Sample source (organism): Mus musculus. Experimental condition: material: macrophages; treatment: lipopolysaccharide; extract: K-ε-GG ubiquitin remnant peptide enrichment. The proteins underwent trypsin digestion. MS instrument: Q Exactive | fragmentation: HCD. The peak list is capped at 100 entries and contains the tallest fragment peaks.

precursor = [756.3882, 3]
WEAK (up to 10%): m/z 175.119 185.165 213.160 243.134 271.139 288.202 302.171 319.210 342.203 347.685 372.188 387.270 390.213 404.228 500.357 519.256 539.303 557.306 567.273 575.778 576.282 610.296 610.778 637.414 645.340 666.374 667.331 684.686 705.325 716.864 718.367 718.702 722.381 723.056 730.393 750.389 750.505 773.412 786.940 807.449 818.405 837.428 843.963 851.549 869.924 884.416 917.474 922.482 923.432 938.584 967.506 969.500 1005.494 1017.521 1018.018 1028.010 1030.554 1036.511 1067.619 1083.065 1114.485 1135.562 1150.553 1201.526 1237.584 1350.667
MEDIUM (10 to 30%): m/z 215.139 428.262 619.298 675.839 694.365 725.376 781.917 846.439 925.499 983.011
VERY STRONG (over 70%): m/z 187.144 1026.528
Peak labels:
mz,ion
175.119,y1
342.203,ELV internal
347.685,y6^2
404.228,y7^2
428.262,y4
519.256,FK(gg)E internal
539.303,y5-H2O
557.306,y5
567.273,y10-NH3^2
575.778,y10^2
576.282,b4
610.296,y11-H2O^2
610.778,y11-NH3^2
619.298,y11^2
645.340,y16^3
667.331,y12-NH3^2
675.839,y12^2
694.365,y6
705.325,b5
716.864,y13-NH3^2
725.376,y13^2
750.389,precursor-H2O^3
773.412,y14-NH3^2
781.917,y14^2
807.449,y7
818.405,b6
837.428,y15-H2O^2
846.439,y15^2
917.474,b7
922.482,y8
967.506,y16^2
1030.554,b8
1036.511,y9
1150.553,y10
1237.584,y11
1350.667,y12
Best match: ADFK(gg)ELVLSNNDLHEPGVR (confidence 0.99)
Mass error: +3.8 ppm
Matched intensity: 35%
Bonds covered: 14 of 18
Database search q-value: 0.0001
Organism: Mus musculus
Observed mass: 2266.143 Da
Residues whose order the peaks leave open: A1-F3, P16-V18